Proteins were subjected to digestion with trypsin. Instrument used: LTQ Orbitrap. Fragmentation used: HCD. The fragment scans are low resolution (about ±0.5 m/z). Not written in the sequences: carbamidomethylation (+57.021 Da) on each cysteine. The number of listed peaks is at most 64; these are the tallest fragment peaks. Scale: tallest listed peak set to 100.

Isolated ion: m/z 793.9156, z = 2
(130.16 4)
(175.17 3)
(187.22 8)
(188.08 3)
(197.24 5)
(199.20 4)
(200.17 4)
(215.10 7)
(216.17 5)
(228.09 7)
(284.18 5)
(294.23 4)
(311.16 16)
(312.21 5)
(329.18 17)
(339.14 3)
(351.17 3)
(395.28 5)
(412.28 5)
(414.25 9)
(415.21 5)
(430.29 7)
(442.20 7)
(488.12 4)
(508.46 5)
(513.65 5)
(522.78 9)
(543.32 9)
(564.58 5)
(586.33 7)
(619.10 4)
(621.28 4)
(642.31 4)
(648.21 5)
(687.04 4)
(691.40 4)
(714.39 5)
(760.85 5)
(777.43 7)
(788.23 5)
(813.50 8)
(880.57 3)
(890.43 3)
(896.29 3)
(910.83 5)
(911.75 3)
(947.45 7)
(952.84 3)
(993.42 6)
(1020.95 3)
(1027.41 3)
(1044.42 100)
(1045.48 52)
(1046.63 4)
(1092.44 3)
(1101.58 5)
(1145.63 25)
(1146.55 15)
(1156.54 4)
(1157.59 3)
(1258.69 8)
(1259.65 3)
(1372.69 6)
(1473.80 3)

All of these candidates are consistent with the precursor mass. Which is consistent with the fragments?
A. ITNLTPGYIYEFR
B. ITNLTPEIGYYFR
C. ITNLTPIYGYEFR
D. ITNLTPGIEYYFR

D fits best.

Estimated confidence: very high, 99%
Fragment assignments:
mz,ion
175.17,y1 +R
648.21,y4 +YYF
777.43,y5 +E
890.43,y6 +I
947.45,y7 +G
1044.42,y8 +P
522.78,y8^2
1145.63,y9 +T
1258.69,y10 +L
1372.69,y11 +N
687.04,y11^2
1473.80,y12 +T
215.10,b2 +IT
329.18,b3 +N
442.20,b4 +L
543.32,b5 +T
1027.41,y8-17
197.24,b2-18
311.16,b3-18
187.22,a2
414.25,a4
1045.48,y8 iso1
1146.55,y9 iso1
1259.65,y10 iso1